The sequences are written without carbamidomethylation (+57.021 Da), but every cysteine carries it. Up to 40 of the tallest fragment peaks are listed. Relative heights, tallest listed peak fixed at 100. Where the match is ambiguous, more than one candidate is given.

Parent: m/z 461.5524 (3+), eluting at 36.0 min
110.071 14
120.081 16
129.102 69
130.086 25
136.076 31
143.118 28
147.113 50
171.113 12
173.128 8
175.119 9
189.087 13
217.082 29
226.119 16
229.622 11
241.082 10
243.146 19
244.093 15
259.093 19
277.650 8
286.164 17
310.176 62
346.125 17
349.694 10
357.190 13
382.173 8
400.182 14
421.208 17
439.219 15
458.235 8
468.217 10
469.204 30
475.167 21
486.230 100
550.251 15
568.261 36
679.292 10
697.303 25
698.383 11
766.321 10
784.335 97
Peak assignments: 129.102: y1-H2O; 130.086: y1-NH3; 136.076: imm Y; 147.113: y1; 189.087: int(SE-CO); 217.082: int(SE); 226.119: b2-NH3; 241.082: int(EE-H2O); 243.146: b2; 244.093: int(NE); 259.093: int(EE); 310.176: y2; 346.125: int(SEE); 357.190: b3; 421.208: y3-H2O; 439.219: y3; 458.235: a4; 468.217: b4-H2O; 469.204: b4-NH3; 475.167: int(SEEE); 486.230: b4; 550.251: y4-H2O; 568.261: y4; 679.292: y5-H2O; 697.303: y5; 766.321: y6-H2O; 784.335: y6
Possible sequences: {"NKNEISEEEYK": 0.99}
Mods: none
Chemical formula: C58H91N15O24
Monoisotopic mass: 1381.6361 Da
Mass error: -0.6 ppm
Intensity explained: 83%
Neutral mass: 1381.635 Da
Order not shown by the fragments: N1-K2

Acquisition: Proteins were cut into peptides with trypsin. Fragmentation: HCD; instrument: Orbitrap Exploris 480.